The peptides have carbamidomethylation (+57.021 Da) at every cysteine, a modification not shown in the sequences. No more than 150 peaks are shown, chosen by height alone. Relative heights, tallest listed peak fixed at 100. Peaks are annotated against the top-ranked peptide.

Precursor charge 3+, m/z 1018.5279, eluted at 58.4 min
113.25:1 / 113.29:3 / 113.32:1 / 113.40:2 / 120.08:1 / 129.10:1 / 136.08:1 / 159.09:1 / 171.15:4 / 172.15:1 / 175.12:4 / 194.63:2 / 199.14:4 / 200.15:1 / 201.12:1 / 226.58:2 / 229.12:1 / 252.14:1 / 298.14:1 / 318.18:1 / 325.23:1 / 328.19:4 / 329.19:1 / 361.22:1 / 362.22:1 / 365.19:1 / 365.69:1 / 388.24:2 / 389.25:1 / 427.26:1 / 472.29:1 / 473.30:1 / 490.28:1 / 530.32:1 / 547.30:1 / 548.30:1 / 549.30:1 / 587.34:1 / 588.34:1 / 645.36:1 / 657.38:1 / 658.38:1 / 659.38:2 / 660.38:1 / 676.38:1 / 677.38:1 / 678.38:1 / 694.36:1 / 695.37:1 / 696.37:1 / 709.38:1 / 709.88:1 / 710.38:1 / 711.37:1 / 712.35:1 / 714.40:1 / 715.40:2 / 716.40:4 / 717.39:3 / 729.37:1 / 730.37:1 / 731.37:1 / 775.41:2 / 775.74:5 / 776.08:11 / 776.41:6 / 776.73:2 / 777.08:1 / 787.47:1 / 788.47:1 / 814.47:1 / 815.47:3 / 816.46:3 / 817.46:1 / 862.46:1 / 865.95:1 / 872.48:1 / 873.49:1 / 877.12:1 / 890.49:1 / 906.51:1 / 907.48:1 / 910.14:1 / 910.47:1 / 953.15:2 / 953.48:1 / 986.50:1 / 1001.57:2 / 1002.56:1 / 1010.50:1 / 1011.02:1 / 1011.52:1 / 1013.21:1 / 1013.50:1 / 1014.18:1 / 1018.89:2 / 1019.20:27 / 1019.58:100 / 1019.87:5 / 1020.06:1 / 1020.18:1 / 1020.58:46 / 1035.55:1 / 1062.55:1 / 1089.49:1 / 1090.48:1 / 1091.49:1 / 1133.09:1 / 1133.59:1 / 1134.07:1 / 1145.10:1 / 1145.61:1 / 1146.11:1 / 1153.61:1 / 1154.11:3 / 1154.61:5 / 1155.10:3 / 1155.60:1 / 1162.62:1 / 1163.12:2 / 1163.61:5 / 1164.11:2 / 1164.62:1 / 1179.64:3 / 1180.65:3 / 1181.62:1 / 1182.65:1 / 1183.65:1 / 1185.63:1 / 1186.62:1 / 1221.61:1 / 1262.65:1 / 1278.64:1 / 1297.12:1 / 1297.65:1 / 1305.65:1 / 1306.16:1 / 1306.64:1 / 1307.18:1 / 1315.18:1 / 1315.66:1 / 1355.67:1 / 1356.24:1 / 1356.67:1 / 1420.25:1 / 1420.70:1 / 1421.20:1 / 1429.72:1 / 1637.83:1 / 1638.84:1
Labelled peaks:
mz,ion
175.12,y1 +R
388.24,y3 +GR
194.63,y3++
252.14,y4++ +D
729.37,y6 +PE
365.19,y6++
709.38,y12++
1162.62,y21++
199.14,b2 +VV
328.19,b3 +E
427.26,b4 +V
730.37,b7 +STD
1013.50,b19++
1163.12,b22++ +SVI
711.37,y6-H2O
1011.52,y9-NH3
1153.61,y21-H2O++
1305.65,y24-NH3++
712.35,b7-H2O
1154.11,b22-H2O++
1154.61,b22-NH3++
171.15,a2
120.08,F immonium
172.15,a2 M+1
200.15,b2 M+1
329.19,b3 M+1
365.69,y6++ M+1
389.25,y3 M+1
709.88,y12++ M+1
710.38,y12++ M+2
731.37,b7 M+1
1163.61,b22++ M+1
1164.11,b22++ M+2
1164.62,b22++ M+3
1306.16,y24-NH3++ M+1
Candidate: VVEVSTDPSAPSRPVDELFSVIPEDGRR
Est. probability: 0.90
Modifications: none
Mass error: +5.0 ppm
Matched intensity: 16%
Bond coverage: 10 of 27
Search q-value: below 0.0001
Residues the ladder does not order: S5-D7, P8-D16, E17-F19, S20-I22, P23-E24, G26-R27

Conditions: Species: Arabidopsis thaliana. Experimental condition: strain: Col-0; genotype: wild type; treatment: 15N metabolic labelling. Digestion: trypsin. MS2 spectra: HCD, acquired on Orbitrap Exploris 240.